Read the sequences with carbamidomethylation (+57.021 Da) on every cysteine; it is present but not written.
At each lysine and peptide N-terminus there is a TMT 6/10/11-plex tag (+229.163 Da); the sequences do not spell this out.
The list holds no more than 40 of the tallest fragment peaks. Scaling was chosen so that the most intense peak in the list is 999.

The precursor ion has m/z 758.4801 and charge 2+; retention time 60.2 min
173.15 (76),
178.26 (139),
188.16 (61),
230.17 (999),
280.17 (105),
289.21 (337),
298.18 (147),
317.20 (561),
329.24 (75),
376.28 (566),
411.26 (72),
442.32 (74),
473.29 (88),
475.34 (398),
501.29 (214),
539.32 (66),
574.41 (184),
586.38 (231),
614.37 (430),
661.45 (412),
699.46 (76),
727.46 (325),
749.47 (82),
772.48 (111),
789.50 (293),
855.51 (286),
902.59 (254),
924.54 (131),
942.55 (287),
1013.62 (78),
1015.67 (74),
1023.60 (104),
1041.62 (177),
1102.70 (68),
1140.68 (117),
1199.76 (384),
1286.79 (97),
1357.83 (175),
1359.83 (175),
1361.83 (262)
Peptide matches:
* SPSLLQSVVK - 99%
Modified residues: only the fixed ones | Monoisotopic mass: 1514.9438 Da | Error: +1.2 ppm | Explained intensity: 87% | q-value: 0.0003 | Observed mass: 1514.946 Da
Peaks accounted for: 376.28 is y1, 475.34 is y2, 574.41 is y3, 661.45 is y4, 789.50 is y5, 902.59 is y6, 1015.67 is y7, 1102.70 is y8, 1199.76 is y9, 317.20 is b1, 501.29 is b3, 614.37 is b4, 727.46 is b5, 855.51 is b6, 942.55 is b7, 1041.62 is b8, 1140.68 is b9, 772.48 is y5-NH3, 924.54 is b7-H2O, 1023.60 is b8-H2O, 289.21 is a1, 473.29 is a3, 586.38 is a4, 699.46 is a5, 1013.62 is a8, 749.47 is precursor-H2O²⁺, 280.17 is internal-PSL-H2O, 298.18 is internal-PSL, 411.26 is internal-PSLL, 539.32 is internal-PSLLQ, 230.17 is tag ion

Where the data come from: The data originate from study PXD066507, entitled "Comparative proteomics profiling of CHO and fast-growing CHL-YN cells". The sample was taken from Cricetulus griseus. Sample conditions: tmt channels: CHO-K1-IgG cells, CHL-YN-IgG cells, lung tissue (triplicates); fraction: 24. Protease used: trypsin. Spectra from Orbitrap Fusion Lumos, fragmentation method HCD.